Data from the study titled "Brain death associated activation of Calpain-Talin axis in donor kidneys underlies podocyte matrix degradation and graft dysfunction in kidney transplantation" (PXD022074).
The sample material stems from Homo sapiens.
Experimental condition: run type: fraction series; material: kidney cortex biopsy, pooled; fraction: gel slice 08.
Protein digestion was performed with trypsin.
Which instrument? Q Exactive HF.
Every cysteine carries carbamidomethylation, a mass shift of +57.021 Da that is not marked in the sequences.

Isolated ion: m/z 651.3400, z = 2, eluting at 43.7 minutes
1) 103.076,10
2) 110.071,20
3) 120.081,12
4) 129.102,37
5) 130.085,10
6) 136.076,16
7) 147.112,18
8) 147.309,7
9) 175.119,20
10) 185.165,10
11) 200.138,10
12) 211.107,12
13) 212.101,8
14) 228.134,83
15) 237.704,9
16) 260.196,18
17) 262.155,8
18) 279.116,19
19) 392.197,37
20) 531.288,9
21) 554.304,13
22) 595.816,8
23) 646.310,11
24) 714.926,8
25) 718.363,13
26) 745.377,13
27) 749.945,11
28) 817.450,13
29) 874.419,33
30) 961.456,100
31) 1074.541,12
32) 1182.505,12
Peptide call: LNISEVDEQVR - 0.99
Elemental formula: C54H92N16O21 | Monoisotopic mass: 1300.6623 Da | Explained intensity: 49% | Bonds covered: 7 of 10 | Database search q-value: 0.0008 | Source protein: AMP deaminase 3 (AMPD3, Q01432) | Location: 8-18 | Residues whose order the peaks leave open: L1-N2, E8-V10
Marked peaks: y1 175.119, a2 200.138, b2-NH3 211.107, b2 228.134, y4 531.288, y5 646.310, y6 745.377, y7 874.419, y8 961.456, y9 1074.541